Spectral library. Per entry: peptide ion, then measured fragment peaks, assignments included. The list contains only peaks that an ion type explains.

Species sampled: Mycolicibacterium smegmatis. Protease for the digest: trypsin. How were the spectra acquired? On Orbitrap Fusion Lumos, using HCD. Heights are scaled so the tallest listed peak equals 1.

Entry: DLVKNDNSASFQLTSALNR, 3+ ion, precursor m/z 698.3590
m/z = 175.118 height = 0.074 id = y1
m/z = 201.122 height = 0.233 id = a2
m/z = 207.111 height = 0.107 id = internal SF-CO
m/z = 229.117 height = 0.190 id = b2
m/z = 235.106 height = 0.057 id = internal SF
m/z = 276.133 height = 0.171 id = internal FQ
m/z = 289.161 height = 0.058 id = y2
m/z = 328.185 height = 0.076 id = b3
m/z = 363.164 height = 0.071 id = internal SFQ
m/z = 402.244 height = 0.188 id = y3
m/z = 442.749 height = 0.060 id = y8-H2O++
m/z = 443.714 height = 0.073 id = b8++
m/z = 473.281 height = 0.168 id = y4
m/z = 522.749 height = 0.066 id = b10++
m/z = 560.312 height = 0.545 id = y5
m/z = 587.279 height = 0.058 id = b11-H2O++
m/z = 661.359 height = 1.000 id = y6
m/z = 716.852 height = 0.061 id = b13++
m/z = 756.432 height = 0.091 id = y7-H2O
m/z = 774.442 height = 0.711 id = y7
m/z = 799.388 height = 0.058 id = b7
m/z = 868.409 height = 0.064 id = b8-H2O
m/z = 885.477 height = 0.135 id = y8-NH3
m/z = 902.499 height = 0.382 id = y8
m/z = 957.456 height = 0.084 id = b9
m/z = 1026.479 height = 0.252 id = b10-H2O
m/z = 1044.490 height = 0.119 id = b10
m/z = 1049.561 height = 0.078 id = y9
m/z = 1136.603 height = 0.115 id = y10
Confidence in the match: high

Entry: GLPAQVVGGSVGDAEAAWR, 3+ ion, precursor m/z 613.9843
m/z = 169.096 height = 0.031 id = internal PA
m/z = 171.112 height = 0.055 id = b2
m/z = 175.118 height = 0.113 id = y1
m/z = 201.086 height = 0.063 id = internal AE
m/z = 297.154 height = 0.290 id = internal PAQ
m/z = 361.196 height = 0.159 id = y2
m/z = 396.222 height = 0.253 id = internal PAQV
m/z = 432.233 height = 0.195 id = y3
m/z = 495.290 height = 0.204 id = internal PAQVV
m/z = 503.270 height = 0.594 id = y4
m/z = 552.312 height = 0.062 id = internal PAQVVG
m/z = 566.327 height = 0.082 id = b6
m/z = 632.312 height = 0.427 id = y5
m/z = 665.395 height = 0.103 id = b7
m/z = 703.349 height = 0.334 id = y6
m/z = 742.368 height = 0.022 id = y15-H2O++
m/z = 779.439 height = 0.019 id = b9
m/z = 818.375 height = 0.256 id = y7
m/z = 875.397 height = 1.000 id = y8
m/z = 974.466 height = 0.045 id = y9
m/z = 1118.523 height = 0.046 id = y11
m/z = 1137.586 height = 0.028 id = b13
m/z = 1175.539 height = 0.121 id = y12
m/z = 1274.605 height = 0.057 id = y13
Confidence in the match: high